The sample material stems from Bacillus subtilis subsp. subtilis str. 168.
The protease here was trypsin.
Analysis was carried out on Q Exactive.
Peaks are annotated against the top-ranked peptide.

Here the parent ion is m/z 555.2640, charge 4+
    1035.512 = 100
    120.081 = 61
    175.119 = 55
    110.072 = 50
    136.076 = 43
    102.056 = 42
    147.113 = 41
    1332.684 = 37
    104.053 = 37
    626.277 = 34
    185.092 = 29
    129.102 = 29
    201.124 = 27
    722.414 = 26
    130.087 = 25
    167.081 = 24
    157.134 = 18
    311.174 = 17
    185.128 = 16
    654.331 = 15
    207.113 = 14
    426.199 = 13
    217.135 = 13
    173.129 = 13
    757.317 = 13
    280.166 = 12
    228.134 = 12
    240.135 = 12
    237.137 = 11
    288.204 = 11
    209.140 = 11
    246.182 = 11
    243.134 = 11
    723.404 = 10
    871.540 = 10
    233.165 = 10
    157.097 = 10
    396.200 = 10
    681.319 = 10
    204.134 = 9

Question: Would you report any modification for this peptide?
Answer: Yes, the peptide bears cyclisation to pyroglutamate on the N-terminus.

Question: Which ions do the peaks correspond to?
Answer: y1 (175.12), y5 (654.33), y6++ (396.20), y8 (1035.51), y11 (1332.68), b2 (240.14), b3 (311.17), b4 (426.20), b6 (626.28), b7 (757.32), PS-CO internal (157.10), PS-H2O internal (167.08), SL-CO internal (173.13), PS internal (185.09), SL internal (201.12), VH-CO internal (209.14), VH internal (237.14), E immonium (102.06), M immonium (104.05), H immonium (110.07), F immonium (120.08)

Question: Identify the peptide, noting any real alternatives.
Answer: (pyro)-QKADEAMEPSLPFHENVHR, probability 99%